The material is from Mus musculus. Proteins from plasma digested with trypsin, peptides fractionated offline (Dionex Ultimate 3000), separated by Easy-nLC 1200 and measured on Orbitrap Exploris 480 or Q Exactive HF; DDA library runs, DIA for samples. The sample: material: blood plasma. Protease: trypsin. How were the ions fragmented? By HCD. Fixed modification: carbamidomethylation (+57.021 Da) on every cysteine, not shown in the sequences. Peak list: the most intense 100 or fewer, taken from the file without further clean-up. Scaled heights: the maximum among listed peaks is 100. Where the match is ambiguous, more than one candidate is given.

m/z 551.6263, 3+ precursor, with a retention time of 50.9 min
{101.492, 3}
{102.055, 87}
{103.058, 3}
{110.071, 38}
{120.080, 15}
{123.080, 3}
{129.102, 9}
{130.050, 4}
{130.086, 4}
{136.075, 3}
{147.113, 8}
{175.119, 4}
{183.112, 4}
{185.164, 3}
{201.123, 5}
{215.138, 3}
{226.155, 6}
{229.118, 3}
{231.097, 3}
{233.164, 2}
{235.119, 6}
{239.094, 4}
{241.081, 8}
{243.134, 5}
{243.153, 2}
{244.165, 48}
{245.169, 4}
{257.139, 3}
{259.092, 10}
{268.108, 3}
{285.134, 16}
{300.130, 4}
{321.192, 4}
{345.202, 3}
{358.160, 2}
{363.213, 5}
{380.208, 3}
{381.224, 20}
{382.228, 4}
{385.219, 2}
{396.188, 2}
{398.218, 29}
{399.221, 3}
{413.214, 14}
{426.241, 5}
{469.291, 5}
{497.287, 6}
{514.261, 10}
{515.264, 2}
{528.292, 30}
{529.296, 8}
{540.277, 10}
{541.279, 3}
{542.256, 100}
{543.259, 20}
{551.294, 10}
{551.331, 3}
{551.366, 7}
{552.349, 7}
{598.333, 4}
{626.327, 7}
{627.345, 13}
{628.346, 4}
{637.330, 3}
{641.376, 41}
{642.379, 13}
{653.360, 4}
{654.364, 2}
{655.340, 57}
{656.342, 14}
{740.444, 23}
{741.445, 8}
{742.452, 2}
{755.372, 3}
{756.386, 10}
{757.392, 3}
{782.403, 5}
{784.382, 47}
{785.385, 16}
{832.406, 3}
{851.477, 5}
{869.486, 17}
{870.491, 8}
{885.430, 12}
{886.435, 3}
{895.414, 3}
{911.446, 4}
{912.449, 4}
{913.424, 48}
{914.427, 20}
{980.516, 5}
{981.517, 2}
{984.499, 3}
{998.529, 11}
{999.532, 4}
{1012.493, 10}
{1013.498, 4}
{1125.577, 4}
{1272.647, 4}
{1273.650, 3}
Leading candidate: [+27.9949]-RDLEIEEVLFHPK, probability 0.85 / other, probability 0.15
Theoretical neutral mass: 1651.8570 Da
Error: +0.1 ppm
Observed mass: 1651.857 Da
Residues the ladder does not order: R1-D2
What each peak is:
Imm-E: 102.06
Imm-E 13C: 103.06
Imm-H: 110.07
Imm-F: 120.08
y1-H2O: 129.10
y1-NH3: 130.09
y1: 147.11
internal DL-CO: 201.12
internal LE-CO: 215.14
y2-H2O: 226.16
internal DL: 229.12
internal EE-CO: 231.10
internal HP: 235.12
internal EE-H2O: 241.08
internal LE: 243.13
y2: 244.17
y2 13C: 245.17
internal FH-CO: 257.14
internal EE: 259.09
internal FH: 285.13
b2: 300.13
y5^2+: 321.19
internal DLE: 358.16
y3-H2O: 363.21
y3: 381.22
y3 13C: 382.23
a3: 385.22
b3-NH3: 396.19
internal LFH: 398.22
internal LFH 13C: 399.22
b3: 413.21
y7-H2O^2+: 426.24
internal VLFH: 497.29
a4: 514.26
a4 13C: 515.26
y4: 528.29
y4 13C: 529.30
b4: 542.26
b4 13C: 543.26
a5: 627.35
a5 13C: 628.35
b5-H2O: 637.33
y5: 641.38
y5 13C: 642.38
b5: 655.34
b5 13C: 656.34
y6: 740.44
y6 13C: 741.45
y6 13C2: 742.45
a6: 756.39
a6 13C: 757.39
b6: 784.38
b6 13C: 785.39
y7-H2O: 851.48
y7: 869.49
y7 13C: 870.49
a7: 885.43
a7 13C: 886.44
b7-H2O: 895.41
b7: 913.42
b7 13C: 914.43
y8-H2O: 980.52
y8-H2O 13C: 981.52
a8: 984.50
y8: 998.53
y8 13C: 999.53
b8: 1012.49
b8 13C: 1013.50
b9: 1125.58
b10: 1272.65
b10 13C: 1273.65